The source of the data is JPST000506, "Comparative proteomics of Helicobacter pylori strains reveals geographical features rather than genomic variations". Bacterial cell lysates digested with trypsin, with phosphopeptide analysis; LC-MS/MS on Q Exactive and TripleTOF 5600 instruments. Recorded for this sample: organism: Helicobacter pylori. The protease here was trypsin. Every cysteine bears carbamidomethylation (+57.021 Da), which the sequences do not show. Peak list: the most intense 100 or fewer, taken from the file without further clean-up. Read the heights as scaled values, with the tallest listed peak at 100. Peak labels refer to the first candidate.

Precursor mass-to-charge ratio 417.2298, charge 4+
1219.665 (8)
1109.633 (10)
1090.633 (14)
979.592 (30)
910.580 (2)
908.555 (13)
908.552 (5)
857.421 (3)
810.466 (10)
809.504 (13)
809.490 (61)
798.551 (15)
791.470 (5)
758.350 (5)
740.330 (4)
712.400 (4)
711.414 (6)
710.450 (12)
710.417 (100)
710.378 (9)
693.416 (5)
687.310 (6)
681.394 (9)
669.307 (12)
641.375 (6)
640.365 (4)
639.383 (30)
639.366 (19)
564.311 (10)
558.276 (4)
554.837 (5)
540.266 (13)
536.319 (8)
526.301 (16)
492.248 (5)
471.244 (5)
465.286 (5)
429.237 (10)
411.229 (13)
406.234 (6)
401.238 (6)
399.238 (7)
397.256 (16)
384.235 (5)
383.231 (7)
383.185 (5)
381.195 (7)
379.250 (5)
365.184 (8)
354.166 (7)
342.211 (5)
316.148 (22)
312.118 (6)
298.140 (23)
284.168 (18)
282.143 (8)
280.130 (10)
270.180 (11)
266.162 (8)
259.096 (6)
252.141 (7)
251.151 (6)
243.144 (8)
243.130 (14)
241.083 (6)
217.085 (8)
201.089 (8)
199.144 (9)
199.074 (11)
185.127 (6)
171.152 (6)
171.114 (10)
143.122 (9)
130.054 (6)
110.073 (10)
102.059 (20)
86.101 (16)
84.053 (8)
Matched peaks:
* 284.168 = y2+
* 397.256 = y3+
* 526.301 = y4+
* 639.383 = y5+
* 710.417 = y6+
* 809.490 = y7+
* 908.555 = y8+
* 979.592 = y9+
* 217.085 = b2+
* 316.148 = b3+
* 429.237 = b4+
* 558.276 = b5+
* 687.310 = b6+
* 758.350 = b7+
* 857.421 = b8+
* 266.162 = y2-H2O+
* 791.470 = y7-H2O+
* 1090.633 = y10-H2O+
* 1219.665 = y11-H2O+
* 199.074 = b2-H2O+
* 298.140 = b3-H2O+
* 411.229 = b4-H2O+
* 540.266 = b5-H2O+
* 669.307 = b6-H2O+
* 401.238 = a4+
* 171.114 = internal AV
* 185.127 = internal AL
* 199.144 = internal VV
* 201.089 = internal EA
* 251.151 = internal LH
* 270.180 = internal AVV
* 471.244 = internal VLEE
* 110.073 = Imm-H
Peptide candidates:
* ESVLEEAVVALELHK [very high]
Molecular formula: C74H124N18O25 | Monoisotopic mass: 1664.8985 Da | Intensity explained: 59% | From protein: Probable cytosol aminopeptidase (pepA, A0AAE7DUG2) | Location: 132-146 | Protein's organism: Helicobacter pylori | Stretches of unproven order: E1-S2, H14-K15